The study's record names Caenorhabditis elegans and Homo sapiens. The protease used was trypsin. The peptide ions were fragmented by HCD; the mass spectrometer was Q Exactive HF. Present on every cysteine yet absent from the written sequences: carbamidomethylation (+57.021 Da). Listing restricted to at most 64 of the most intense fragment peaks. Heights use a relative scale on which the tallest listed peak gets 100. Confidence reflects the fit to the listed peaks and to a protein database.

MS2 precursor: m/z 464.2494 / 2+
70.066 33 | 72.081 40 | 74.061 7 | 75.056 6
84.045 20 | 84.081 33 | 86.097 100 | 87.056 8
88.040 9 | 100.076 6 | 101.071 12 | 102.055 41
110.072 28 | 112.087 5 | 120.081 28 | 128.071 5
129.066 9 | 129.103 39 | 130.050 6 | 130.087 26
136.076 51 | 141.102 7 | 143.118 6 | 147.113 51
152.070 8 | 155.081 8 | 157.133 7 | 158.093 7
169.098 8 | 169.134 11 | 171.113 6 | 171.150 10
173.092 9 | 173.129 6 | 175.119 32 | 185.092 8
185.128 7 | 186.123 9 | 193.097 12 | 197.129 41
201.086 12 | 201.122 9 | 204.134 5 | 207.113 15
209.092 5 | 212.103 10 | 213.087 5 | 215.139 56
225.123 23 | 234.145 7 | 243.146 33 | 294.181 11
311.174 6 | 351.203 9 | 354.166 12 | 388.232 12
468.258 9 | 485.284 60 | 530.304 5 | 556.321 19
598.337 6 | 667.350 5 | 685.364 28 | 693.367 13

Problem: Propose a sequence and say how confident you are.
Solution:
* EIEAPGGVR 99%

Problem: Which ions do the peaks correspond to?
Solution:
70.066 → imm. P
72.081 → imm. V
84.045 → imm. E-H2O
86.097 → imm. L/I
102.055 → a1
112.087 → imm. R-NH3
141.102 → int(AP-CO)
155.081 → int(PG)
158.093 → y1-NH3
169.098 → int(AP)
173.092 → int(EA-CO)
175.119 → y1
201.086 → int(EA)
212.103 → int(PGG)
215.139 → a2
225.123 → b2-H2O
243.146 → y5++
311.174 → int(PGGV)
354.166 → b3-H2O
388.232 → y4
468.258 → y5-NH3
485.284 → y5
556.321 → y6
667.350 → y7-H2O
685.364 → y7